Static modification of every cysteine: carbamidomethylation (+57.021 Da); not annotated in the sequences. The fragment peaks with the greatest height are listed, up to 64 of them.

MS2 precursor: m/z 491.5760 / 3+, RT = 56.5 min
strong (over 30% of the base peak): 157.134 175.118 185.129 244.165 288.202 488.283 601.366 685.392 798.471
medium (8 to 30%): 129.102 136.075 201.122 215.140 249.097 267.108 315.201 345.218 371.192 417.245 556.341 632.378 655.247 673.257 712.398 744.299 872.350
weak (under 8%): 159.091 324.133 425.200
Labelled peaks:
  175.118 y1
  288.202 y2
  417.245 y3
  488.283 y4
  601.366 y5
  267.108 b2
  324.133 b3
  673.257 b6
  744.299 b7
  872.350 b8
  712.398 y6-NH3
  249.097 b2-H2O
  655.247 b6-H2O
Best hit: EHGFSDAQIAEIR
Confidence: very low
Not ruled out: EHGFSDAQLAELR [very low]; EHGFSDAQIAELR [very low]; EHGFSDAQLAEIR [very low]
I/L variants: identical fragment masses.
Precursor neutral mass: 1471.706 Da
Another precursor seems to contribute: AIIEQLAPK, 2+, precursor 491.80. Ions: b2 185.129, y2 244.165, y3 315.201, y5 556.341, y6 685.392, y7 798.471

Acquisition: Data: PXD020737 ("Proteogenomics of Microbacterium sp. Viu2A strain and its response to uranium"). The sample is from Microbacterium sp. Sample conditions: strain: Viu2A. Proteins were proteolysed with trypsin. Tandem mass spectra were obtained on Q Exactive HF.